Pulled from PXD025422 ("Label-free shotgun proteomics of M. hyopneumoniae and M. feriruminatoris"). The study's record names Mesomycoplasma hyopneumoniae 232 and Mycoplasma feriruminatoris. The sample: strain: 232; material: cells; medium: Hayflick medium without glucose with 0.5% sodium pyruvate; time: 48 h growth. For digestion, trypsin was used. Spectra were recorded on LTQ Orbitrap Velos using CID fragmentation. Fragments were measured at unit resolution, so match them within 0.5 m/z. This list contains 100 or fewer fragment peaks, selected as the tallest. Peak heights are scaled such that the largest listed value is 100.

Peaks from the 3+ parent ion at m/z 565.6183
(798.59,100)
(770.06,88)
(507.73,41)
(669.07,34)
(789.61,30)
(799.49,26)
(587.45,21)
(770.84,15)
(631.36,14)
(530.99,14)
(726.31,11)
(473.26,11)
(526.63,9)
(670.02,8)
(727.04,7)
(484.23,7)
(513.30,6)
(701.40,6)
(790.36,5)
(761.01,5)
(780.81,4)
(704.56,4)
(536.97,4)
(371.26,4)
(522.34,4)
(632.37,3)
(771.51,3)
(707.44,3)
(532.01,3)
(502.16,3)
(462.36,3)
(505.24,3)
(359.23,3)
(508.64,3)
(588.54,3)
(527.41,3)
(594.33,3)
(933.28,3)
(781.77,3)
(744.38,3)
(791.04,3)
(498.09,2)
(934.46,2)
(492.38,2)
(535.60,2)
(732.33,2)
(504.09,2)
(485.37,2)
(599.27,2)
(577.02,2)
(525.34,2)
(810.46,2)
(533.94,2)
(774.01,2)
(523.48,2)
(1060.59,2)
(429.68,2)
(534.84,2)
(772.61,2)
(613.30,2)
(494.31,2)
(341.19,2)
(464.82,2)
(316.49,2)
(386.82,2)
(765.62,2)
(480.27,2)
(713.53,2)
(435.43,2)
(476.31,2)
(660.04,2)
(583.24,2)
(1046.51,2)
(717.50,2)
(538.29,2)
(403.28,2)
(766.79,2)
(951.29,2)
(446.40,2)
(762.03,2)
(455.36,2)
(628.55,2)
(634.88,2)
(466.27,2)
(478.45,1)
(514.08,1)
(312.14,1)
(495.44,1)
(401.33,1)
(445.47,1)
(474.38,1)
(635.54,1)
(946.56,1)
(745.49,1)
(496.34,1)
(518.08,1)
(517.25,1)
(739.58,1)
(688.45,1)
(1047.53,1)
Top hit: VGSDYIDSNLFLSHK
Certainty: secure, 99%
Modifications: none | Chemical formula: C76H115N19O25 | Error: +1.1 ppm | Matched intensity: 57% | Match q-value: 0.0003 | Source protein: Lon protease (lon, Q600B5) | Residues: 424-438 | Species: Mesomycoplasma hyopneumoniae | Precursor neutral mass: 1693.833 Da | Order not fixed by the main ion series: S3-D4, S8-N9, S13-K15
Fragment assignments: y3 (371.26) | y4 (484.23) | y5 (631.36) | y6 (744.38) | y8^2 (473.26) | y9^2 (530.99) | y10^2 (587.45) | y11^2 (669.07) | y13^2 (770.06) | y14^2 (798.59) | b4 (359.23) | b5 (522.34) | y14-H2O^2 (789.61) | y14-H2O^3 (526.63) | y12^2 or y6-H2O (726.31) | y4 iso1 (485.37) | y5 iso1 (632.37) | y6 iso1 (745.49)